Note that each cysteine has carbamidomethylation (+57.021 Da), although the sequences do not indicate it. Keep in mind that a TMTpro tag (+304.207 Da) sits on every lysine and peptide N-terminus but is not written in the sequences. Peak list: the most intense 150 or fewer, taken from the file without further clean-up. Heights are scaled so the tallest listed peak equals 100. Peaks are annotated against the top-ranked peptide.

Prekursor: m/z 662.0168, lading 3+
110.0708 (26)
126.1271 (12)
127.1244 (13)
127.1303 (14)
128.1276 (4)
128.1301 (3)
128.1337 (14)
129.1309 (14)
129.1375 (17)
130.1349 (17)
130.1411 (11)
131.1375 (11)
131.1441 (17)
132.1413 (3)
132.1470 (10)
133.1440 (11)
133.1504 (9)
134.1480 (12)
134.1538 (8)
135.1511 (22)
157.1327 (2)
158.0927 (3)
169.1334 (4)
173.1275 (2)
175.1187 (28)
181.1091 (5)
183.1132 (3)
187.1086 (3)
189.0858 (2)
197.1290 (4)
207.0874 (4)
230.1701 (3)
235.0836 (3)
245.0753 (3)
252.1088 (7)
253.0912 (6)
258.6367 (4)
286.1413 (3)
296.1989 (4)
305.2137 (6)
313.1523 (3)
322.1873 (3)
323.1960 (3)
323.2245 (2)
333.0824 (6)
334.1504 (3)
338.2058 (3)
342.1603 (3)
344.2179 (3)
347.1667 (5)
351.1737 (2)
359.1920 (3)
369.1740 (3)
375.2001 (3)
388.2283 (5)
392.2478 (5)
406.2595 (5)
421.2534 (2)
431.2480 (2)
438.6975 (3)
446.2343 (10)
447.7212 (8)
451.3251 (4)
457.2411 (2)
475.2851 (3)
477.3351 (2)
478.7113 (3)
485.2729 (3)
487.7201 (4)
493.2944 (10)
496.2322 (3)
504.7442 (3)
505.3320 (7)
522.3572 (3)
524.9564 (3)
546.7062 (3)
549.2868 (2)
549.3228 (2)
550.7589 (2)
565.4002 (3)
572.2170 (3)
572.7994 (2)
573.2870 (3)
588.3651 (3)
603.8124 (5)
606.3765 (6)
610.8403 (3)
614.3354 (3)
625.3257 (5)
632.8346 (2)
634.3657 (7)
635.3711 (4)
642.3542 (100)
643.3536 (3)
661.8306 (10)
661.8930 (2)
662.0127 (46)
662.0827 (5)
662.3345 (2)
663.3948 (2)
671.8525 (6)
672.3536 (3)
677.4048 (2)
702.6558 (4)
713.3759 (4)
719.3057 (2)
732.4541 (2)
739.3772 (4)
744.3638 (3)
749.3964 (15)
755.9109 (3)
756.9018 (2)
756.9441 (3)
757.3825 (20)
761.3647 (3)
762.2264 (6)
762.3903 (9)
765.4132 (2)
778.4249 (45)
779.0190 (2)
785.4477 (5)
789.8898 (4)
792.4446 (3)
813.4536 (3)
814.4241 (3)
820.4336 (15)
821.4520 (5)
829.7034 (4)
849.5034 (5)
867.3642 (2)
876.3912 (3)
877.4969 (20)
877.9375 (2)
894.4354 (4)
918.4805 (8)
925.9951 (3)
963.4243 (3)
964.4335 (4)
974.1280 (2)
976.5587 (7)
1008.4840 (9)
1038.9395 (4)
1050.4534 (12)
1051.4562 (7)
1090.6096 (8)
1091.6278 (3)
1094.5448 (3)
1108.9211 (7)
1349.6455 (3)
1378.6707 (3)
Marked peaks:
175.1187,y1 +R
347.1667,y3 +GD
446.2343,y4 +V
642.3542,y6 +PV
757.3825,y7 +D
894.4354,y8 +H
447.7212,y8^2
1008.4840,y9 +N
504.7442,y9^2
603.8124,y11^2 +VV
1378.6707,y13 +GD
789.8898,y15^2 +SI
406.2595,b1 +T
493.2944,b2 +S
606.3765,b3 +I
778.4249,b5 +GD
877.4969,b6 +V
976.5587,b7 +V
1090.6096,b8 +N
614.3354,b9^2 +H
671.8525,b10^2 +D
158.0927,y1-NH3
625.3257,y6-NH3
739.3772,y7-H2O
496.2322,y9-NH3^2
475.2851,b2-H2O
588.3651,b3-H2O
849.5034,a6
662.0127,prec^3
169.1334,internal PV-CO
197.1290,internal PV
252.1088,internal NH
253.0912,internal HD
286.1413,internal IGD
296.1989,internal PVV
351.1737,internal VNH
110.0708,imm(H)
305.2137,tag ion
126.1271,reporter ion
127.1244,reporter ion
127.1303,reporter ion
128.1276,reporter ion
128.1301,reporter ion
128.1337,reporter ion
129.1309,reporter ion
129.1375,reporter ion
130.1349,reporter ion
130.1411,reporter ion
131.1375,reporter ion
131.1441,reporter ion
132.1413,reporter ion
132.1470,reporter ion
133.1440,reporter ion
133.1504,reporter ion
134.1480,reporter ion
134.1538,reporter ion
135.1511,reporter ion
643.3536,y6 13C
672.3536,b10^2 13C
Proposed peptides: {"TSIGDVVNHDPVVGDR": "99%"}
Modifications: only the fixed ones; Mass error: -3.0 ppm; Intensity explained: 66%; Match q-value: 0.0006; Protein: Glycogen phosphorylase, brain form (PYGB, P11216); Position in protein: 625-640; Measured neutral mass: 1983.029 Da; Residues whose order the peaks leave open: G4-D5, P11-V12, G14-D15

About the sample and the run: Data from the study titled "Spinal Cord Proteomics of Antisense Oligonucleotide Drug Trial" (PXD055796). Sample origin: Homo sapiens. Experimental condition: run type: fraction series; material: spinal cord tissue; extract: high-pH reversed-phase peptide fraction; fraction: 56. Protein cleavage by trypsin. Fragmentation by HCD; spectra measured on Orbitrap Astral.